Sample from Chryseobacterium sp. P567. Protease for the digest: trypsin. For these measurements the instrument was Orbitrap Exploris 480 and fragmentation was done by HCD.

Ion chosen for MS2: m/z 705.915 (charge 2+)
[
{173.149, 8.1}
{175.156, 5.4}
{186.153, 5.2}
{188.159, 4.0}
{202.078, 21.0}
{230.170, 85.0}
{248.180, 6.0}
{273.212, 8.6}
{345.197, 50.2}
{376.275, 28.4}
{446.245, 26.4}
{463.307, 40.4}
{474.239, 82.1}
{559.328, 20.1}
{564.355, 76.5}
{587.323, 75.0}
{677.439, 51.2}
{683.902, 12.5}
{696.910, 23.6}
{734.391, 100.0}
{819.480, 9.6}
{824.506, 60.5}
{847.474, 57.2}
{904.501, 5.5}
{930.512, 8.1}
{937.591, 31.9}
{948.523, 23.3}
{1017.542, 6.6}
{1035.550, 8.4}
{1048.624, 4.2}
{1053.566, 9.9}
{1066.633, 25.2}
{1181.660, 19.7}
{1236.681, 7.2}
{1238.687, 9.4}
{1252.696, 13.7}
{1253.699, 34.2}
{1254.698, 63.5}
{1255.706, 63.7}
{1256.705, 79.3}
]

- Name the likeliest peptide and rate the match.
  (+229.16)-DELFITSK(+229.16) (confidence 0.99)

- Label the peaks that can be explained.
  * 230.17 = intact tag
* 345.20 = b1
* 376.28 = y1
* 446.25 = a2
* 463.31 = y2
* 474.24 = b2
* 559.33 = a3
* 564.36 = y3
* 587.32 = b3
* 677.44 = y4
* 696.91 = parent-H2O++
* 734.39 = b4
* 819.48 = a5
* 824.51 = y5
* 847.47 = b5
* 930.51 = b6-H2O
* 937.59 = y6
* 948.52 = b6
* 1017.54 = b7-H2O
* 1035.55 = b7
* 1048.62 = y7-H2O
* 1066.63 = y7